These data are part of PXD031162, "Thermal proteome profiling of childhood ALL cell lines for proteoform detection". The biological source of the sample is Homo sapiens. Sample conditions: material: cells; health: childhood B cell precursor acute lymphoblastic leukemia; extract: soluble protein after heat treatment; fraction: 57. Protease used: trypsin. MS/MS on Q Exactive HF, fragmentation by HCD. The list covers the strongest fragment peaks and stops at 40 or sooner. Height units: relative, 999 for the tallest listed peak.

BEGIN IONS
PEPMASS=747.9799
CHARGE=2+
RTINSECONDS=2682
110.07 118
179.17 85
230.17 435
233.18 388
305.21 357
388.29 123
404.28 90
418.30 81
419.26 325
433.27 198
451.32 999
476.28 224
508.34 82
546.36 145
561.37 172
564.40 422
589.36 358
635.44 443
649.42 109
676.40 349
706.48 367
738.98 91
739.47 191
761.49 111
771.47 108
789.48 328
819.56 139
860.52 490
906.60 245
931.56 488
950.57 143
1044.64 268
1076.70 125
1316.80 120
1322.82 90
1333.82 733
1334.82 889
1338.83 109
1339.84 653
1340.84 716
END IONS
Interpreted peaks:
whole tag: 305.21
b1: 419.26
y1: 451.32
b2: 476.28
a3: 561.37
y2: 564.40
b3: 589.36
y3: 635.44
b4: 676.40
y4: 706.48
p-H2O^2: 738.98
p-NH3^2: 739.47
a5: 761.49
b5-H2O: 771.47
b5: 789.48
y5: 819.56
b6: 860.52
y6: 906.60
b7: 931.56
b8: 1044.64
y8: 1076.70
Shortlist: {"(tmtpro)-NGLSLAALK(tmtpro)": 0.99}
Modifications: a TMTpro tag on the N-terminus and a TMTpro tag on K9
Calculated monoisotopic mass: 1493.9427 Da
Precursor mass error: +1.7 ppm
Matched intensity: 55%
Cleavages seen: 8 of 8
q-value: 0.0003
Organism: Homo sapiens
Observed mass: 1493.945 Da